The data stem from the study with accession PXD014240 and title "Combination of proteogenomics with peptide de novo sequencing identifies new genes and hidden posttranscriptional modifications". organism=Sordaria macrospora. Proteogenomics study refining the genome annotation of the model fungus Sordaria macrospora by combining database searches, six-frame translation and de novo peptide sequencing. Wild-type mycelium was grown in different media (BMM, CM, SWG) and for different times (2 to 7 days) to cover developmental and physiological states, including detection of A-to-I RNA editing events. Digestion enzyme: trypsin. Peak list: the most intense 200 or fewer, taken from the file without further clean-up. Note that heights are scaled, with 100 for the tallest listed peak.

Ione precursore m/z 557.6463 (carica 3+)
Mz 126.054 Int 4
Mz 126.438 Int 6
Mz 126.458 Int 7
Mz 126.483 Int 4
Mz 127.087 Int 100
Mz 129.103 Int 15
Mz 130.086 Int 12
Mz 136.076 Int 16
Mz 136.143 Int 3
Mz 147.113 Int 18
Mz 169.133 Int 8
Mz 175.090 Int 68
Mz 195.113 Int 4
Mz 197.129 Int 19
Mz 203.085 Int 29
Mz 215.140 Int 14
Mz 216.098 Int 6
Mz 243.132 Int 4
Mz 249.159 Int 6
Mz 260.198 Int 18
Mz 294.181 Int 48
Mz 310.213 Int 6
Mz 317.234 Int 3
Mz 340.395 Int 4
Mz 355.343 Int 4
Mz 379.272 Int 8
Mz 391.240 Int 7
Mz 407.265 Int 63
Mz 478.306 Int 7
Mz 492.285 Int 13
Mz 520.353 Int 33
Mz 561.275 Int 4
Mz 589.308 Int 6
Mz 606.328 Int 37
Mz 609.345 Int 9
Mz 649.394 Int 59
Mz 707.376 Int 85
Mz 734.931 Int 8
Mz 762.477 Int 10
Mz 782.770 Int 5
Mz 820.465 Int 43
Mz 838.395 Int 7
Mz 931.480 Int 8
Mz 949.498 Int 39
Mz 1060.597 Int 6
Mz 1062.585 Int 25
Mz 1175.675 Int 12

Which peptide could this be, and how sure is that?
1) AMPPVILELTNTMLK (confidence 0.99)

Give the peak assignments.
707.376 (y6), 175.090 (a2), 407.265 (int. PPVI), 649.394 (int. PPVILE), 294.181 (int. PPV), 820.465 (y7), 949.498 (y8), 606.328 (y5), 520.353 (int. PPVIL), 203.085 (b2), 1062.585 (y9), 197.129 (int. PV), 260.198 (y2), 147.113 (y1), 129.103 (y1-H2O), 215.140 (int. LT), 492.285 (y4), 1175.675 (y10), 130.086 (y1-NH3), 609.345 (b6), 931.480 (y8-H2O), 734.931 (y13²⁺), 169.133 (int. PV-CO), 391.240 (y3), 310.213 (int. PVI), 216.098 (int. TN), 589.308 (y5-NH3), 243.132 (int. LE), 195.113 (int. PP)